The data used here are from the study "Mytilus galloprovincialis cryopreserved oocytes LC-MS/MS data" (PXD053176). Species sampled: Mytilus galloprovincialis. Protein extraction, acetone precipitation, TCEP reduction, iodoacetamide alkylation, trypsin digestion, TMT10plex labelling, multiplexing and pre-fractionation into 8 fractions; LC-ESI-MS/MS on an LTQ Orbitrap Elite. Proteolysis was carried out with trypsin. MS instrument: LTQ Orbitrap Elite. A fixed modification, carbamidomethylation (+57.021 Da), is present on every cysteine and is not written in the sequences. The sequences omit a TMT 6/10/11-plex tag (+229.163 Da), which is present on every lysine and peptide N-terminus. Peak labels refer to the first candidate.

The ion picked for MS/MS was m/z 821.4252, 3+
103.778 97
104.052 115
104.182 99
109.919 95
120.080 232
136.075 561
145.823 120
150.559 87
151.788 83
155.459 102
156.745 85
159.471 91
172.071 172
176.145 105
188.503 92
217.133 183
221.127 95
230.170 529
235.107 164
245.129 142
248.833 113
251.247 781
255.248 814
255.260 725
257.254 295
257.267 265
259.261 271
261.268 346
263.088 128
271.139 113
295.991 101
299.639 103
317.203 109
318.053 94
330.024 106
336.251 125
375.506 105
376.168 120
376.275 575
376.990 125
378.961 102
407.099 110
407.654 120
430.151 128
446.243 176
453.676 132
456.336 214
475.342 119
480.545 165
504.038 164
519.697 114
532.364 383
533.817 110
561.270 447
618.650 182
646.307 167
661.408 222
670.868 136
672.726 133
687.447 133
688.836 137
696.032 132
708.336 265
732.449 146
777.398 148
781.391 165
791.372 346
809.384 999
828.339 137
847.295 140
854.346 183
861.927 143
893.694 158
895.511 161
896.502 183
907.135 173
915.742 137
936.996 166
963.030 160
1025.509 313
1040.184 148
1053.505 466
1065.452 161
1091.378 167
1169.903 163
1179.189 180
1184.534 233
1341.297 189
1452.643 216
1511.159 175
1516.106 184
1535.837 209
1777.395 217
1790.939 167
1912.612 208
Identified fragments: {"M immonium": 104.052, "F immonium": 120.080, "Y immonium": 136.075, "cleaved tag": 230.170, "VNG internal": 271.139, "b1": 317.203, "PFM internal": 376.168, "y1": 376.275, "b2": 446.243, "y2": 475.342, "y3": 532.364, "b3": 561.270, "y4": 661.408, "b4": 708.336, "y5": 732.449, "a5": 781.391, "b5-H2O": 791.372, "b5": 809.384, "y6": 895.511, "a7": 1025.509, "b7": 1053.505, "b8": 1184.534}
Peptide call: SEDFTPFMVNGIYAEGVK
Confidence in the match: very strong
Modifications: only the fixed ones
Formula: C107[13C]8H174N22[15N]2O33S
Precursor mass error: -2.7 ppm
Matched intensity: 35%
Cleavages seen: 13 of 17
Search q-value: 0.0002
Protein: Profilin (MGAL_10B051314, A0A8B6E3S0)
Position in protein: 136-153
Measured neutral mass: 2461.254 Da